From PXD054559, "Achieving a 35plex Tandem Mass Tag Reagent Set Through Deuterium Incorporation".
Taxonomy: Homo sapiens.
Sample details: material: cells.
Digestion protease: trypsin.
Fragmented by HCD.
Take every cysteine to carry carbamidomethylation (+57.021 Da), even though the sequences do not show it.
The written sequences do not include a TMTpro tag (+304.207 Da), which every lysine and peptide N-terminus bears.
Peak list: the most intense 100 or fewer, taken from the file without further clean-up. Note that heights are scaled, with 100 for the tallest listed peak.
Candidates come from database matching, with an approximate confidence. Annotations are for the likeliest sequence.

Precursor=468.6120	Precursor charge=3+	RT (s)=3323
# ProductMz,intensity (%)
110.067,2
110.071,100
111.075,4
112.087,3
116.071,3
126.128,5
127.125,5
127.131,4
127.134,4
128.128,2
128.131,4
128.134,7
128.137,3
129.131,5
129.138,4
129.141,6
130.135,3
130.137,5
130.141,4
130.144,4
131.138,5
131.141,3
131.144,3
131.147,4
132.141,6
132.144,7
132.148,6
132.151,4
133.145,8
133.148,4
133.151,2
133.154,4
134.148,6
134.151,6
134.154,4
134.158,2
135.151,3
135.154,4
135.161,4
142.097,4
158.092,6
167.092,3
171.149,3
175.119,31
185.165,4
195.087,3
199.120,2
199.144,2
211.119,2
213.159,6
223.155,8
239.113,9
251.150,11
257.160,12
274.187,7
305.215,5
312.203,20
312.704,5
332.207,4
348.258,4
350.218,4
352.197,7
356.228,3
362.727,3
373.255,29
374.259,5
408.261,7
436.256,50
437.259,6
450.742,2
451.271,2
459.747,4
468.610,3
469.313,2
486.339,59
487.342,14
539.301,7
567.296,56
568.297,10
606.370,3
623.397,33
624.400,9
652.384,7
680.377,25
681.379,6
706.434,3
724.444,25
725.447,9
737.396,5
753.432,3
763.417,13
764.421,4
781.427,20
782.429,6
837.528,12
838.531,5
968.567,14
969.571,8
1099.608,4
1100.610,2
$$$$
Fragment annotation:
110.071: Imm-H
111.075: Imm-H iso1
112.087: Imm-R-17
126.128: reporter
127.125: reporter
127.131: reporter
127.134: reporter
128.128: reporter
128.131: reporter
128.134: reporter
128.137: reporter
129.131: reporter
129.138: reporter
129.141: reporter
130.135: reporter
130.137: reporter
130.141: reporter
130.144: reporter
131.138: reporter
131.141: reporter
131.144: reporter
131.147: reporter
132.141: reporter
132.144: reporter
132.148: reporter
132.151: reporter
133.145: reporter
133.148: reporter
133.151: reporter
133.154: reporter
134.148: reporter
134.151: reporter
134.154: reporter
134.158: reporter
135.151: reporter
135.154: reporter
135.161: reporter
158.092: y1-17
171.149: int. VV-28
175.119: y1
185.165: int. LV-28
199.144: int. VV
211.119: int. TH-28
213.159: int. LV
223.155: int. HL-28
239.113: int. TH
251.150: int. HL
257.160: y2-17
274.187: y2
305.215: intact tag
312.203: y5(2+)
312.704: y5(2+) iso1
350.218: int. HLV
352.197: int. LTH
356.228: y3-17
362.727: y6(2+)
373.255: y3
374.259: y3 iso1
408.261: a1
436.256: b1
437.259: b1 iso1
450.742: b5-18(2+)
459.747: b5(2+)
468.610: prec(3+)
486.339: y4
487.342: y4 iso1
539.301: a2
567.296: b2
568.297: b2 iso1
606.370: y5-17
623.397: y5
624.400: y5 iso1
652.384: a3
680.377: b3
681.379: b3 iso1
706.434: y6-18
724.444: y6
725.447: y6 iso1
753.432: a4
763.417: b4-18
764.421: b4-18 iso1
781.427: b4
782.429: b4 iso1
837.528: y7
838.531: y7 iso1
968.567: y8
969.571: y8 iso1
Peptide matches:
1. MMLTHLVVR 99%
Mods: only the fixed ones | Precursor error: +2.0 ppm | Matched intensity: 96% | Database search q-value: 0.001 | Measured neutral mass: 1402.814 Da | Stretches of unproven order: none